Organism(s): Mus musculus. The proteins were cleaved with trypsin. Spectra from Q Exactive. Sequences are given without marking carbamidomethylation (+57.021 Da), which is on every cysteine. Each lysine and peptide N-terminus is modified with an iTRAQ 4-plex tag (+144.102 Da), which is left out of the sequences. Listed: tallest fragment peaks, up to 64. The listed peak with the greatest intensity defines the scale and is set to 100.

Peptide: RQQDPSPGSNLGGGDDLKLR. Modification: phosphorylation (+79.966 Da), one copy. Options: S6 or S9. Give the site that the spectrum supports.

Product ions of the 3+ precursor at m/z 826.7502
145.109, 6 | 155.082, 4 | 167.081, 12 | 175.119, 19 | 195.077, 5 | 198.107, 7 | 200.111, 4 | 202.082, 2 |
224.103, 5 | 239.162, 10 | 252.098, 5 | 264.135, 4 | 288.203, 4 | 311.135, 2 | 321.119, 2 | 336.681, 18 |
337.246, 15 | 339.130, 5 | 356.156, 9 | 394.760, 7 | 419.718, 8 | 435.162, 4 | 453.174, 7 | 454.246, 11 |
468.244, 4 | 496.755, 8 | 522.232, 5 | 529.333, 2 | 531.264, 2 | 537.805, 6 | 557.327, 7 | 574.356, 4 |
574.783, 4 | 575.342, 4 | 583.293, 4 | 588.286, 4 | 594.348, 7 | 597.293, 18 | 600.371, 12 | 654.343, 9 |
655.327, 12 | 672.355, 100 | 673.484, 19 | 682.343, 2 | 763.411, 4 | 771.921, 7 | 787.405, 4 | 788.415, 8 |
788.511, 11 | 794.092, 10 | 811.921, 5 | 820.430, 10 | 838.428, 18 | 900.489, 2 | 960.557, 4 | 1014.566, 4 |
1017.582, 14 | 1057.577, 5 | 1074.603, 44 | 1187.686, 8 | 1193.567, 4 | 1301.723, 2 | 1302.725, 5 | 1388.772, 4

The site is S6: RQQDPS[+79.9663]PGSNLGGGDDLKLR. Putting the modification on S6 matches y14(2+) at 771.921 and y12 at 1388.772; putting it on S9 does not.

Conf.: 99%
Interpreted peaks: 175.119 y1 | 288.203 y2 | 673.484 y4 | 337.246 y4(2+) | 788.511 y5 | 394.760 y5(2+) | 960.557 y7 | 1017.582 y8 | 1074.603 y9 | 537.805 y9(2+) | 1187.686 y10 | 594.348 y10(2+) | 1301.723 y11 | 1388.772 y12 | 771.921 y14(2+) | 557.327 b3 | 672.355 b4 | 336.681 b4(2+) | 1057.577 y9-17 | 763.411 y14-17(2+) | 654.343 b4-18 | 655.327 b4-17 | 838.428 b6-98 | 419.718 b6-98(2+) | 468.244 b7-98(2+) | 496.755 b8-98(2+) | 597.293 b10-98(2+) | 682.343 b12-98(2+) | 529.333 a3 | 794.092 p-98(3+) | 155.082 internal PG | 202.082 internal SN | 356.156 internal PGSN | 145.109 whole tag